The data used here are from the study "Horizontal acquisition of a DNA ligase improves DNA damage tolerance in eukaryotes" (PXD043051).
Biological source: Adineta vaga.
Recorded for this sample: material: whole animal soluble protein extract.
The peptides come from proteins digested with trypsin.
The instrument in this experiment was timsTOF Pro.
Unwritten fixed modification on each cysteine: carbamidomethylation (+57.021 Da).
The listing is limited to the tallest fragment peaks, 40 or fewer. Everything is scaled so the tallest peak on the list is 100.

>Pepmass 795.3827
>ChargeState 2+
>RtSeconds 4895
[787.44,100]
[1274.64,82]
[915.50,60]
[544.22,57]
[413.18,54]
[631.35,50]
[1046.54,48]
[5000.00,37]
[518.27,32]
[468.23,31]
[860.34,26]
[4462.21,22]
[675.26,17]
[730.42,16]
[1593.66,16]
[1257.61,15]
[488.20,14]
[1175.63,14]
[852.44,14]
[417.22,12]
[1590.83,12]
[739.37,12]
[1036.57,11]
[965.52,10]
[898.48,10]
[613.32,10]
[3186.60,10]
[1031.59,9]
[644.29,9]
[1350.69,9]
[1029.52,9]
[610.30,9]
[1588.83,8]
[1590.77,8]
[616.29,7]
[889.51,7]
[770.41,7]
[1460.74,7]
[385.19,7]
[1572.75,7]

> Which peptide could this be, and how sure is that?
[-17.0265]-QGFPMMQGVLTNQR - confident, 99%

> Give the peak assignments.
y7 = 787.44 | y11 = 1274.64 | y8 = 915.50 | b5 = 544.22 | b4 = 413.18 | y5 = 631.35 | y9 = 1046.54 | y4 = 518.27 | b8 = 860.34 | b6 = 675.26 | y6 = 730.42 | y11-NH3 = 1257.61 | internal-PMMQ = 488.20 | y3 = 417.22 | y8-NH3 = 898.48 | internal-PMMQGV = 644.29 | y9-NH3 = 1029.52 | a4 = 385.19

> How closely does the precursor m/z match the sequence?
The m/z should be 795.3818 in theory, so the error is +1.1 ppm.

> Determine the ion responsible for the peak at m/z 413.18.
The ion b4 accounts for m/z 413.18: the first 4 residues (QGFP), charge 1+.

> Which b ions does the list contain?
b4, b5, b6 and b8.